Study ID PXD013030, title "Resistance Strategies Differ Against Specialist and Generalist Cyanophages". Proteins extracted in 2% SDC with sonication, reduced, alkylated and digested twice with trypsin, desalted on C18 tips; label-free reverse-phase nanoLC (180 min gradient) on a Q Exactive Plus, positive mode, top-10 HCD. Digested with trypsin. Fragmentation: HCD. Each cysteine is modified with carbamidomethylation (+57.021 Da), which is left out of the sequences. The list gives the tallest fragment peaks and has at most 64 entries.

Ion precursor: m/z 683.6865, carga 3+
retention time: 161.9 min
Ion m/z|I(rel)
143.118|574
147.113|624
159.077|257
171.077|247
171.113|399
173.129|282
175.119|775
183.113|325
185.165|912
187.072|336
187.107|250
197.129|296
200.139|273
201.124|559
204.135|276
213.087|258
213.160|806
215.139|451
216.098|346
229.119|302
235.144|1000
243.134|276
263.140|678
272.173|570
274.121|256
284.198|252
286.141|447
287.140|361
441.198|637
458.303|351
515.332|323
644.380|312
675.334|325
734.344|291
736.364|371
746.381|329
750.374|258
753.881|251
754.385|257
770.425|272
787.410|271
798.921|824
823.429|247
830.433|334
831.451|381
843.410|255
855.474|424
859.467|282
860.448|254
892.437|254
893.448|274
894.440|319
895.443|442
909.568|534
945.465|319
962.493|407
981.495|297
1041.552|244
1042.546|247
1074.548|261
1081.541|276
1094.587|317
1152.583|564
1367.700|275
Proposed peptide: KEIATAYN[Deamidated]VLDDAEGVALR (leaning)
Measured neutral mass: 2048.038 Da
Assigned peaks: [(175.119, "y1"), (458.303, "y4"), (515.332, "y5"), (644.380, "y6"), (753.881, "y14(2+)"), (754.385, "y14(2+)+i"), (830.433, "y8"), (892.437, "b8"), (893.448, "b8+i"), (945.465, "y9")]